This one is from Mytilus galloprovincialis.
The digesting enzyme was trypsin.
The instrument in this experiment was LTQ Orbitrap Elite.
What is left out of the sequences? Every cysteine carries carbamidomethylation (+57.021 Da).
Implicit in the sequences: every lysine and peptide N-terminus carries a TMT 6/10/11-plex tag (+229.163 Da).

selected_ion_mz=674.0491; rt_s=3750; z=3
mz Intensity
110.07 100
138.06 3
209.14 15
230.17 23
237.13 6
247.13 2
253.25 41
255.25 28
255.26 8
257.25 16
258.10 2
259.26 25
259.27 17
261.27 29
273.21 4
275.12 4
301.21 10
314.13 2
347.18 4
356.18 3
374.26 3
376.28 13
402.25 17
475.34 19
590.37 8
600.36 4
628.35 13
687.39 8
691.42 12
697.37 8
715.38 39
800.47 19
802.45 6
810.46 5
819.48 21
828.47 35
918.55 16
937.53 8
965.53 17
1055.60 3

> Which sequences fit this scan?
ATPESLHHVQTDVK 99%

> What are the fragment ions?
immonium H = 110.07 | internal-HV-CO = 209.14 | cleaved tag = 230.17 | internal-HV = 237.13 | internal-HH-CO = 247.13 | a1 = 273.21 | internal-HH = 275.12 | b1 = 301.21 | internal-PES = 314.13 | a2 = 374.26 | y1 = 376.28 | b2 = 402.25 | y2 = 475.34 | y3 = 590.37 | a4 = 600.36 | b4 = 628.35 | a5 = 687.39 | y4 = 691.42 | b5-H2O = 697.37 | b5 = 715.38 | a6 = 800.47 | y5-NH3 = 802.45 | b6-H2O = 810.46 | y5 = 819.48 | b6 = 828.47 | y6 = 918.55 | a7 = 937.53 | b7 = 965.53 | y7 = 1055.60